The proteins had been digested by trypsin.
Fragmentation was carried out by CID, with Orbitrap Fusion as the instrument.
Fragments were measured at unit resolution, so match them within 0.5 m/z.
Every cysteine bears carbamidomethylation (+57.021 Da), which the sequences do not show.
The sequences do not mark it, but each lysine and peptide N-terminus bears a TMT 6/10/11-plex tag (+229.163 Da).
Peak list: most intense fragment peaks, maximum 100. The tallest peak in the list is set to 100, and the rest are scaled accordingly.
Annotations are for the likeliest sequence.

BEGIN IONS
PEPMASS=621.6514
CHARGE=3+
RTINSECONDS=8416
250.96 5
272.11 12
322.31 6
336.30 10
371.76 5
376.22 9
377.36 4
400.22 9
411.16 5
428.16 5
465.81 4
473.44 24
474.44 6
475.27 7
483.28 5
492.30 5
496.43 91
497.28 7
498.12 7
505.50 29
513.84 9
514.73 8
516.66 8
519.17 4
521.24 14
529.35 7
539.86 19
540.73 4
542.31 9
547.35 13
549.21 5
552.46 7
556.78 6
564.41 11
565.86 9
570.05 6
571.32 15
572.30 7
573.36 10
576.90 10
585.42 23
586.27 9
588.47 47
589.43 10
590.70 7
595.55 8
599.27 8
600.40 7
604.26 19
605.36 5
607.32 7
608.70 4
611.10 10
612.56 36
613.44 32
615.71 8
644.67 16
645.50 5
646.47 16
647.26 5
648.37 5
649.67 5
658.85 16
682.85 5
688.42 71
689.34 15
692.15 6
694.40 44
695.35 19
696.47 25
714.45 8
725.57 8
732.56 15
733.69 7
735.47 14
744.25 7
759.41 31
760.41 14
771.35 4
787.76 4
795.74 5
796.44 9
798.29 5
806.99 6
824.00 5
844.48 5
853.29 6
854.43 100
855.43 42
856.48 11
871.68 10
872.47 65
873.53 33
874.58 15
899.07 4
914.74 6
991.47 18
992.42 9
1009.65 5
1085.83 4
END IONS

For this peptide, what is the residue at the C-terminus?
R, arginine.

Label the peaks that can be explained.
ion	m/z
y2 +PR	272.11
y3 +Q	400.22
y4 +F	547.35
y5 +F	694.40
y6 +C	854.43
y7 +H	991.47
y7(2+)	496.43
y9(2+) +AL	588.47
b3 +TLE	573.36
b4 +D	688.42
b5 +A	759.41
b6 +L	872.47
b7 +H	1009.65
b7(2+)	505.50
b8(2+) +C	585.42
b9(2+) +F	658.85
b10(2+) +F	732.56
b11(2+) +Q	796.44
y4-H2O	529.35
b4 M+1	689.34
y5 M+1	695.35
b5 M+1	760.41
y6 M+1	855.43
b6 M+1	873.53
y7 M+1	992.42

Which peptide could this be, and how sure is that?
TLEDALHCFFQPR
Probability correct: 99%

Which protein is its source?
Ubl carboxyl-terminal hydrolase 18 (USP18, Q9UMW8), residues 208 to 220.

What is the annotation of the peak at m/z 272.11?
What appears at m/z 272.11 is y2, namely the last 2 residues (PR), charge 1+.

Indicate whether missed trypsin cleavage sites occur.
No site was missed.